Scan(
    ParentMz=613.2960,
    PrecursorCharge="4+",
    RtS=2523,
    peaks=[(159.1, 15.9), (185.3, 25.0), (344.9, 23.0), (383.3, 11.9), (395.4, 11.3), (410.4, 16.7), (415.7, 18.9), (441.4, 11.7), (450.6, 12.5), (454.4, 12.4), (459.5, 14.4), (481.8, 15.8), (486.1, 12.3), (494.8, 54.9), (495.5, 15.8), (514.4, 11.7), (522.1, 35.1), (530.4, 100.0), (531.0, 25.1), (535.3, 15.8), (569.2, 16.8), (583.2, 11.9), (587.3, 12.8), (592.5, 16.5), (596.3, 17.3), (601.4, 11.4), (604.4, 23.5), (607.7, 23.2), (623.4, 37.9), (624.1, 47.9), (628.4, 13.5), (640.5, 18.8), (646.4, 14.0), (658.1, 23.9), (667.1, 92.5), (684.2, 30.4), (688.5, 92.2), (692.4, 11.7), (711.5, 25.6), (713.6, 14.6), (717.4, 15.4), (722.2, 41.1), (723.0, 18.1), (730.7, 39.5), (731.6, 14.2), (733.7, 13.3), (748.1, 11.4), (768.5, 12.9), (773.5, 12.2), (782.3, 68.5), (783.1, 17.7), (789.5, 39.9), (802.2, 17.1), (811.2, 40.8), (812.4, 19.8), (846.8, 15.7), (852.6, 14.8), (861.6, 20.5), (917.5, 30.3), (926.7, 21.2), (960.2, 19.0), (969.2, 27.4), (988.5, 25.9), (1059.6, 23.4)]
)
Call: IAVTESGATC(cam)QSWAAQTPHAHAR - confident
PTMs: carbamidomethylation on C10
Elemental formula: C103H160N34O34S
Theoretical neutral mass: 2449.1557 Da
Error: -0.3 ppm
Backbone bonds with an ion: 15 of 22
Protein's organism: Pogona vitticeps
Residues whose order the peaks leave open: I1-A2, V3-E5, G7-A8, P18-H19, H21-R23
Fragment ions: 383.3 = y3, 454.4 = y4, 688.5 = y6, 344.9 = y6^2, 789.5 = y7, 395.4 = y7^2, 917.5 = y8, 459.5 = y8^2, 988.5 = y9, 494.8 = y9^2, 1059.6 = y10, 530.4 = y10^2, 623.4 = y11^2, 667.1 = y12^2, 730.7 = y13^2, 811.2 = y14^2, 861.6 = y15^2, 969.2 = y18^2, 185.3 = b2, 514.4 = b5, 601.4 = b6, 159.1 = Imm-W

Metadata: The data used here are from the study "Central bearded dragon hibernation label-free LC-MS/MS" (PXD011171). The analysed material came from Pogona vitticeps. Digestion enzyme: trypsin. Note that the instrument was Orbitrap Fusion Lumos. Fragments were measured at unit resolution, so match them within 0.5 m/z.